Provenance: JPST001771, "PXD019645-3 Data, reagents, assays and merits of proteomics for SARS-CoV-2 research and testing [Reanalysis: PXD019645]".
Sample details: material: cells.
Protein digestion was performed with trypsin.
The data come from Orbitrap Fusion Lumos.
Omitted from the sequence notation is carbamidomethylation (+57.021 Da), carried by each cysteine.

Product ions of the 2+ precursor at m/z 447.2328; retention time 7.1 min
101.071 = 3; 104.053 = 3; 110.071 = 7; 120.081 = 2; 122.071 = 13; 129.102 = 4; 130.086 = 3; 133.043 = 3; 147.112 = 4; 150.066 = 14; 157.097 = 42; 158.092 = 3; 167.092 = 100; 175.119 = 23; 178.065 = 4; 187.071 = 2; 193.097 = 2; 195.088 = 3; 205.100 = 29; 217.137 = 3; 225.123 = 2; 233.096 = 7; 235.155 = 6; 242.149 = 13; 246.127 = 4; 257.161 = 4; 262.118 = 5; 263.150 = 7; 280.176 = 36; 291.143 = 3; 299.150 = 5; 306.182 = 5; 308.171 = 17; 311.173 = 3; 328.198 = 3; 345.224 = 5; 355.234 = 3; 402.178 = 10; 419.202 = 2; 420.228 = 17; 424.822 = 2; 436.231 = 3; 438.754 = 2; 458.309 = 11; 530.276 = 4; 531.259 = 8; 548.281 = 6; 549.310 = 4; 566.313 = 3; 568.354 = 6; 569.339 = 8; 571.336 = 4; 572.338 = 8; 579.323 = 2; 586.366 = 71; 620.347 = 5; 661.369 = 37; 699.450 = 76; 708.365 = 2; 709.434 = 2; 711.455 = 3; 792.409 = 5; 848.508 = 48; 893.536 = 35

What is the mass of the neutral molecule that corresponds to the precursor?
Neutral mass = 2 × (m/z − 1.00728) = 892.451 Da.

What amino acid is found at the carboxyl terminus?
Lysine (K)

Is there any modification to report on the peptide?
None to report.

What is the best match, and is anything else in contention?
{"TMLQCLK": "near certain"}

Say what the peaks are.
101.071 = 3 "imm Q"; 104.053 = 3 "imm M"; 110.071 = 7 "unassigned"; 120.081 = 2 "unassigned"; 122.071 = 13 "unassigned"; 129.102 = 4 "y1-H2O+"; 130.086 = 3 "y1-NH3+"; 133.043 = 3 "imm C(cam)"; 147.112 = 4 "y1+"; 150.066 = 14 "unassigned"; 157.097 = 42 "unassigned"; 158.092 = 3 "unassigned"; 167.092 = 100 "unassigned"; 175.119 = 23 "unassigned"; 178.065 = 4 "unassigned"; 187.071 = 2 "unassigned"; 193.097 = 2 "unassigned"; 195.088 = 3 "unassigned"; 205.100 = 29 "a2+"; 217.137 = 3 "unassigned"; 225.123 = 2 "unassigned"; 233.096 = 7 "b2+"; 235.155 = 6 "unassigned"; 242.149 = 13 "unassigned"; 246.127 = 4 "unassigned"; 257.161 = 4 "unassigned"; 262.118 = 5 "unassigned"; 263.150 = 7 "unassigned"; 280.176 = 36 "unassigned"; 291.143 = 3 "unassigned"; 299.150 = 5 "unassigned"; 306.182 = 5 "unassigned"; 308.171 = 17 "unassigned"; 311.173 = 3 "unassigned"; 328.198 = 3 "unassigned"; 345.224 = 5 "unassigned"; 355.234 = 3 "unassigned"; 402.178 = 10 "unassigned"; 419.202 = 2 "unassigned"; 420.228 = 17 "y3+"; 424.822 = 2 "unassigned"; 436.231 = 3 "unassigned"; 438.754 = 2 "unassigned"; 458.309 = 11 "unassigned"; 530.276 = 4 "y4-H2O+"; 531.259 = 8 "y4-NH3+"; 548.281 = 6 "y4+"; 549.310 = 4 "unassigned"; 566.313 = 3 "unassigned"; 568.354 = 6 "unassigned"; 569.339 = 8 "unassigned"; 571.336 = 4 "unassigned"; 572.338 = 8 "unassigned"; 579.323 = 2 "unassigned"; 586.366 = 71 "unassigned"; 620.347 = 5 "unassigned"; 661.369 = 37 "y5+"; 699.450 = 76 "unassigned"; 708.365 = 2 "unassigned"; 709.434 = 2 "unassigned"; 711.455 = 3 "unassigned"; 792.409 = 5 "y6+"; 848.508 = 48 "unassigned"; 893.536 = 35 "unassigned"

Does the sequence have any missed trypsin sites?
Zero.

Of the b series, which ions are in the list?
b2.

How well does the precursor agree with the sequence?
That is an error of 0.0 ppm, since the calculated m/z is 447.2328.

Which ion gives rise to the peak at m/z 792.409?
mz=792.409; ion=y6+; description=the last 6 residues (MLQCLK), charge 1+